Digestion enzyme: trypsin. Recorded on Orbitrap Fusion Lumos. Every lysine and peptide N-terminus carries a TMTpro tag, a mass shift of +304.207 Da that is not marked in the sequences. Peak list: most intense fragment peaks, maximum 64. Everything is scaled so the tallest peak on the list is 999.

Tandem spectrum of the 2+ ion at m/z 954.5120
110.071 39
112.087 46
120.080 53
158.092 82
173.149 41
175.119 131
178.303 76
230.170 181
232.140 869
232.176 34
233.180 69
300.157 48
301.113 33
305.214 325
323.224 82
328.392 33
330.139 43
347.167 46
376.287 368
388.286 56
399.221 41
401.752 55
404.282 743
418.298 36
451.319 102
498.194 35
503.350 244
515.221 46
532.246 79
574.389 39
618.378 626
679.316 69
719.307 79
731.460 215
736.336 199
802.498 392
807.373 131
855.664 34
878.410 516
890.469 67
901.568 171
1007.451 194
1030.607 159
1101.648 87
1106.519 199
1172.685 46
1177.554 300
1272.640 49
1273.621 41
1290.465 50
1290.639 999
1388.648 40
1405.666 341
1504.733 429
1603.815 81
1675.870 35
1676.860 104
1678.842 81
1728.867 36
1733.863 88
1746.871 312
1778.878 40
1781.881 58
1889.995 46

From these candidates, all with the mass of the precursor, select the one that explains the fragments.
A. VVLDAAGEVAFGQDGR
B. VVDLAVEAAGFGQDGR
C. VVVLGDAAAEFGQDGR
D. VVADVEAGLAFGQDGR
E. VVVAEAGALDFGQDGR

B
Number of matched b and y ions: 14 for A, 23 for B, 10 for C, 11 for D and 12 for E.

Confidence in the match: very high
Fragment assignments:
ion	m/z
y1	175.119
y2	232.140
y3	347.167
y5	532.246
y6	679.316
y7	736.336
y8	807.373
y9	878.410
y10	1007.451
y11	1106.519
y12	1177.554
y13	1290.639
y14	1405.666
y15	1504.733
b1	404.282
b2	503.350
b3	618.378
b4	731.460
b5	802.498
b6	901.568
b7	1030.607
b8	1101.648
b9	1172.685
y1-NH3	158.092
y3-NH3	330.139
y5-NH3	515.221
y7-NH3	719.307
y13-H2O	1272.640
y13-NH3	1273.621
y14-NH3	1388.648
a1	376.287
internal-DLA	300.157
internal-GQD	301.113
internal-VDLA	399.221
imm. R-NH3	112.087
imm. F	120.080
tag ion	305.214